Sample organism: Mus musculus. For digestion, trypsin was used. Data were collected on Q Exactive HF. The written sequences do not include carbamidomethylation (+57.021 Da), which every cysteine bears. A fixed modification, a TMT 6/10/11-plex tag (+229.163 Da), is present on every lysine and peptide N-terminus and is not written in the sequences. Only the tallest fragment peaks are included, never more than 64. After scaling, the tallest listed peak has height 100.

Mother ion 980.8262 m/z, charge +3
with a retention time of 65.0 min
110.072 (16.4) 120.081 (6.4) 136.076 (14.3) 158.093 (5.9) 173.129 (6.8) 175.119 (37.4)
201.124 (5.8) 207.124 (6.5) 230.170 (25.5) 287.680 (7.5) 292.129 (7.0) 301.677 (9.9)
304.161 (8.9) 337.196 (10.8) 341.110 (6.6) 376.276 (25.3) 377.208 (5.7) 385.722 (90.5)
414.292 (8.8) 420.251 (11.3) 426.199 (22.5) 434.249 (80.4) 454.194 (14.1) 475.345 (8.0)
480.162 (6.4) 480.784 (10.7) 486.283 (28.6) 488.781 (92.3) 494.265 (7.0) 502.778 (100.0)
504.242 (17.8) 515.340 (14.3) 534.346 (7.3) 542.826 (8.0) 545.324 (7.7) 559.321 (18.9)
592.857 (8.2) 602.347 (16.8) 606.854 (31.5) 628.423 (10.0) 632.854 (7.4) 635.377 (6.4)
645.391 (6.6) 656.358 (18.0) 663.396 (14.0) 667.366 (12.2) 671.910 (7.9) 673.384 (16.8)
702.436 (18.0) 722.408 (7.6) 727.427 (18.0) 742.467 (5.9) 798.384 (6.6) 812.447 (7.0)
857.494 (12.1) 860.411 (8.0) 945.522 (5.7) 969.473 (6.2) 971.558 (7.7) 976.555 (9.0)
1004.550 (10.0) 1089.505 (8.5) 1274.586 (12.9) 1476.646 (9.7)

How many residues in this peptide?
The peptide has 23 residues.

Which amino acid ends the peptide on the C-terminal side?
It is arginine (R).

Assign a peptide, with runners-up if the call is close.
RSEAPPHIFSISDNAYQYMLTDR [very high, 99%]

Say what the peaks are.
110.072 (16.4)[imm. H] 120.081 (6.4)[imm. F] 136.076 (14.3)[imm. Y] 158.093 (5.9)[y(1)-NH3+] 173.129 (6.8)[int. SI-CO] 175.119 (37.4)[y(1)+]
201.124 (5.8)[int. SI] 207.124 (6.5)[n/a] 230.170 (25.5)[whole tag] 287.680 (7.5)[n/a] 292.129 (7.0)[int. YQ] 301.677 (9.9)[b(3)++]
304.161 (8.9)[n/a] 337.196 (10.8)[b(4)++] 341.110 (6.6)[n/a] 376.276 (25.3)[n/a] 377.208 (5.7)[b(5)-NH3++] 385.722 (90.5)[b(5)++]
414.292 (8.8)[n/a] 420.251 (11.3)[n/a] 426.199 (22.5)[n/a] 434.249 (80.4)[b(6)++] 454.194 (14.1)[n/a] 475.345 (8.0)[n/a]
480.162 (6.4)[n/a] 480.784 (10.7)[n/a] 486.283 (28.6)[n/a] 488.781 (92.3)[n/a] 494.265 (7.0)[b(7)-NH3++] 502.778 (100.0)[b(7)++]
504.242 (17.8)[n/a] 515.340 (14.3)[n/a] 534.346 (7.3)[n/a] 542.826 (8.0)[n/a] 545.324 (7.7)[n/a] 559.321 (18.9)[b(8)++]
592.857 (8.2)[n/a] 602.347 (16.8)[b(3)+] 606.854 (31.5)[n/a] 628.423 (10.0)[n/a] 632.854 (7.4)[b(9)++] 635.377 (6.4)[n/a]
645.391 (6.6)[a(4)+] 656.358 (18.0)[b(4)-NH3+] 663.396 (14.0)[n/a] 667.366 (12.2)[b(10)-H2O++] 671.910 (7.9)[n/a] 673.384 (16.8)[b(4)+]
702.436 (18.0)[n/a] 722.408 (7.6)[n/a] 727.427 (18.0)[n/a] 742.467 (5.9)[n/a] 798.384 (6.6)[y(6)+] 812.447 (7.0)[n/a]
857.494 (12.1)[n/a] 860.411 (8.0)[n/a] 945.522 (5.7)[n/a] 969.473 (6.2)[n/a] 971.558 (7.7)[n/a] 976.555 (9.0)[a(7)+]
1004.550 (10.0)[b(7)+] 1089.505 (8.5)[y(8)+] 1274.586 (12.9)[y(10)+] 1476.646 (9.7)[y(12)+]